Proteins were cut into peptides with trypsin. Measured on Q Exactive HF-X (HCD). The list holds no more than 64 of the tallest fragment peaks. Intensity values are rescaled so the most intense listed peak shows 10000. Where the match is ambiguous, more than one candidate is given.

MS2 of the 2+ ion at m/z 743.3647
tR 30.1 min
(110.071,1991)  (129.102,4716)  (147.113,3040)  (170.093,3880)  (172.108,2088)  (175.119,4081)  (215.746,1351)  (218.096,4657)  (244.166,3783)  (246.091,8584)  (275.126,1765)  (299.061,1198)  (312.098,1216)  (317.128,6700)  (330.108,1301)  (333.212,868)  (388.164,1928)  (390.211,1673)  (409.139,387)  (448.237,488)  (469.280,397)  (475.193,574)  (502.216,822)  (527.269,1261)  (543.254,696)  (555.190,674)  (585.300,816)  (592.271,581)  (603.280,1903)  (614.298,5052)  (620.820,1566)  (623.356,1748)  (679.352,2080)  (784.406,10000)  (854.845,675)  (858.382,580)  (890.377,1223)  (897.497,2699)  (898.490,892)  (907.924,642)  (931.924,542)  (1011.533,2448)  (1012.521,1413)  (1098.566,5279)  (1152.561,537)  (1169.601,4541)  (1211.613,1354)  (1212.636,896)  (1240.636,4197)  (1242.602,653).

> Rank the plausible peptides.
NMAASNIGISHSQR (0.99)

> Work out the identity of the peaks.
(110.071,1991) [Imm-H]  (129.102,4716) [n/a]  (147.113,3040) [n/a]  (170.093,3880) [n/a]  (172.108,2088) [n/a]  (175.119,4081) [y1]  (215.746,1351) [n/a]  (218.096,4657) [a2]  (244.166,3783) [n/a]  (246.091,8584) [b2]  (275.126,1765) [n/a]  (299.061,1198) [n/a]  (312.098,1216) [n/a]  (317.128,6700) [b3]  (330.108,1301) [n/a]  (333.212,868) [n/a]  (388.164,1928) [b4]  (390.211,1673) [y3]  (409.139,387) [n/a]  (448.237,488) [n/a]  (469.280,397) [n/a]  (475.193,574) [b5]  (502.216,822) [n/a]  (527.269,1261) [y4]  (543.254,696) [n/a]  (555.190,674) [n/a]  (585.300,816) [y11^2]  (592.271,581) [n/a]  (603.280,1903) [n/a]  (614.298,5052) [y5]  (620.820,1566) [y12^2]  (623.356,1748) [n/a]  (679.352,2080) [n/a]  (784.406,10000) [y7]  (854.845,675) [n/a]  (858.382,580) [n/a]  (890.377,1223) [n/a]  (897.497,2699) [y8]  (898.490,892) [n/a]  (907.924,642) [n/a]  (931.924,542) [n/a]  (1011.533,2448) [y9]  (1012.521,1413) [n/a]  (1098.566,5279) [y10]  (1152.561,537) [n/a]  (1169.601,4541) [y11]  (1211.613,1354) [n/a]  (1212.636,896) [n/a]  (1240.636,4197) [y12]  (1242.602,653) [n/a].

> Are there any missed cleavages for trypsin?
Zero.

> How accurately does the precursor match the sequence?
We calculate m/z 743.3650, so the error is -0.4 ppm.

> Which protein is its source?
Histone acetyltransferase KAT6B (Kat6b, Q8BRB7), residues 1698 to 1711.

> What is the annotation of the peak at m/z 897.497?
The ion y8 gives the peak at m/z 897.497; it corresponds to the last 8 residues (IGISHSQR), charge 1+.